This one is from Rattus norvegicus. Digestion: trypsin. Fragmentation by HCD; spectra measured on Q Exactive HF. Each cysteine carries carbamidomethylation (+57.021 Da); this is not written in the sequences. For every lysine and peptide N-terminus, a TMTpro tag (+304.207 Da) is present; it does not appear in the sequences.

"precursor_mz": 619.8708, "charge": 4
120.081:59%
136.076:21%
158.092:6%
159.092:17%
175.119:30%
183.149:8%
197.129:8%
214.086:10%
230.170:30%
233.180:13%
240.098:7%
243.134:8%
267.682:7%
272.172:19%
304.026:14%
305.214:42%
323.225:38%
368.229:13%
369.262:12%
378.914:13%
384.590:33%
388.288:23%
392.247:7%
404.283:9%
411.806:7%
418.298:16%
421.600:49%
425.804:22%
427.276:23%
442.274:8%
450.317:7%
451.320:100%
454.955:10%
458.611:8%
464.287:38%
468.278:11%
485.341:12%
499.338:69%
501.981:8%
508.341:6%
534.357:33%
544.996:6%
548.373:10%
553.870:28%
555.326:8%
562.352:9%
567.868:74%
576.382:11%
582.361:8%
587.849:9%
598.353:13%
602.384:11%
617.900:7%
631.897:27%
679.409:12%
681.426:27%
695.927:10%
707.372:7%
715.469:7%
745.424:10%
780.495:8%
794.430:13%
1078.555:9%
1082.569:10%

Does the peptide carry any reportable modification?
Modified: yes (oxidation on M11).

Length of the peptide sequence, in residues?
The peptide is 12 residues long.

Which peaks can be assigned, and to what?
120.081 = imm(F), 243.134 = internal LE, 305.214 = tag ion, 369.262 = b1^2+, 378.914 = b4^3+, 421.600 = b5^3+, 425.804 = b2^2+, 451.320 = y1, 464.287 = b6^3+, 499.338 = b3^2+, 501.981 = b7^3+, 534.357 = y2-64, 544.996 = b8^3+, 567.868 = b4^2+, 598.353 = y2, 631.897 = b5^2+, 681.426 = y3-64, 695.927 = b6^2+, 745.424 = y3, 780.495 = y4-64

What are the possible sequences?
KIFHQQLEVFM(ox)K (confidence 99%)

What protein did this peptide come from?
Betaine--homocysteine S-methyltransferase 1 (Bhmt, O09171), residues 139 to 150; it is shared, with other genes numbering 1.

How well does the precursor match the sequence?
With a calculated m/z of 619.8696, the error comes to +1.9 ppm.

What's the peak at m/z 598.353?
The peak at m/z 598.353 comes from y2, that is, the last 2 residues (MK), charge 1+.

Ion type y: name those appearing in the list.
y1, y2 and y3.